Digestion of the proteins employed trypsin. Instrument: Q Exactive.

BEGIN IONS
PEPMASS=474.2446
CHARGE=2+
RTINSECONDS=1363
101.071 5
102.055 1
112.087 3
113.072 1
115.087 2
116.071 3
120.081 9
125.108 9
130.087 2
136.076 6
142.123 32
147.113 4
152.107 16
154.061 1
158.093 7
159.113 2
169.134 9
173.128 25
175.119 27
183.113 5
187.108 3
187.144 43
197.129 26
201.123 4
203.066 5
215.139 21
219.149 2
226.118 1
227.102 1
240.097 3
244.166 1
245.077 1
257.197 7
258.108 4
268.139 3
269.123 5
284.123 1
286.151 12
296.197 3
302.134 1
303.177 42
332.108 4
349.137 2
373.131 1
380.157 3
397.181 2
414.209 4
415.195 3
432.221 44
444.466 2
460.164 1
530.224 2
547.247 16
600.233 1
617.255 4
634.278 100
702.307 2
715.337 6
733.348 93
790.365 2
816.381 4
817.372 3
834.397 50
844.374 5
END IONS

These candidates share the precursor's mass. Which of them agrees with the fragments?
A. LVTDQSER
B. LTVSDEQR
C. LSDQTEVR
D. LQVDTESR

Which one? B, LTVSDEQR.

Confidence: almost certain, 99%
Annotated peaks:
175.119  y1
303.177  y2
432.221  y3
547.247  y4
634.278  y5
733.348  y6
834.397  y7
215.139  b2
158.093  y1-NH3
286.151  y2-NH3
414.209  y3-H2O
415.195  y3-NH3
530.224  y4-NH3
617.255  y5-NH3
715.337  y6-H2O
816.381  y7-H2O
817.372  y7-NH3
197.129  b2-H2O
296.197  b3-H2O
187.144  a2
159.113  int VS-CO
173.128  int TV-CO
183.113  int TV-H2O
187.108  int VS
201.123  int TV
203.066  int SD
240.097  int EQ-H2O
245.077  int DE
258.108  int EQ
284.123  int VSD-H2O
302.134  int VSD
332.108  int SDE
460.164  int SDEQ
101.071  imm Q
102.055  imm E
112.087  imm R-NH3